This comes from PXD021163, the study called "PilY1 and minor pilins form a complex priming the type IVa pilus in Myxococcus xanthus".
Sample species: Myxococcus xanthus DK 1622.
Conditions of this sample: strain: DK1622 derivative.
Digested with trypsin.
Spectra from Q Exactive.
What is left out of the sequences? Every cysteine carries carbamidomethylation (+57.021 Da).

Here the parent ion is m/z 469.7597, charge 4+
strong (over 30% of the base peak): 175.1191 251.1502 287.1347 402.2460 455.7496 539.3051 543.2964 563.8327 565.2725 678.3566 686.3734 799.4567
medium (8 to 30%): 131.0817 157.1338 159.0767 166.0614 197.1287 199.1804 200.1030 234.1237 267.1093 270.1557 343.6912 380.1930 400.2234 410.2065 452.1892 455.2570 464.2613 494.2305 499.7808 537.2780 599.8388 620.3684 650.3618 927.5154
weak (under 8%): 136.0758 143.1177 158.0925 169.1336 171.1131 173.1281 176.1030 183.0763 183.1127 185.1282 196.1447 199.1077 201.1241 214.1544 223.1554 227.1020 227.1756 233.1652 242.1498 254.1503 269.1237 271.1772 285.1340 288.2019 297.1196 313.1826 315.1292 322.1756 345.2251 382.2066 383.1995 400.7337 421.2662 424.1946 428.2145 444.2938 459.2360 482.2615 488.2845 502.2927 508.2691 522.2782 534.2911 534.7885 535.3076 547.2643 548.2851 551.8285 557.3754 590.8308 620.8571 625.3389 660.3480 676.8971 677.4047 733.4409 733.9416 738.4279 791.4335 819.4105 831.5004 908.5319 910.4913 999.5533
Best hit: IHEGGALLSAQLFHGGLR
ID confidence: near certain
Chemical formula: C84H134N26O23
Calculated monoisotopic mass: 1875.0115 Da
Error: -1.0 ppm
Matched intensity: 74%
Cleavages seen: 15 of 17
Protein: Oxidoreductase, FAD/FMN-binding (MXAN_3389, Q1D6Y7)
Position in protein: 91-108
Protein's organism: Myxococcus xanthus
Fragment ions: 131.0817 internal SA-28; 143.1177 internal GL-28; 157.1338 internal AL-28; 158.0925 y1-17; 159.0767 internal SA; 171.1131 internal GL; 173.1281 internal LS-28; 175.1191 y1; 183.1127 internal LS-18; 185.1282 internal AL; 199.1804 internal LL-28; 200.1030 internal AQ; 201.1241 internal LS; 214.1544 internal QL-28; 223.1554 a2; 227.1756 internal LL; 242.1498 internal QL; 251.1502 b2; 267.1093 internal HE; 269.1237 internal SAQ-18; 270.1557 y5(2+); 271.1772 y2-17; 285.1340 internal FH; 287.1347 internal SAQ; 288.2019 y2; 315.1292 internal EGGA; 343.6912 y6(2+); 345.2251 y3; 380.1930 b3; 400.2234 y11(3+); 402.2460 y4; 455.7496 y8-17(2+); 464.2613 y8(2+); 494.2305 b5; 499.7808 y9(2+); 522.2782 y5-17; 534.2911 y10-18(2+); 534.7885 y10-17(2+); 537.2780 a6; 539.3051 y5; 543.2964 y10(2+); 547.2643 b6-18; 565.2725 b6; 590.8308 y11-18(2+); 599.8388 y11(2+); 650.3618 a7; 660.3480 b7-18; 678.3566 b7; 686.3734 y6; 791.4335 b8; 799.4567 y7; 910.4913 y8-17; 927.5154 y8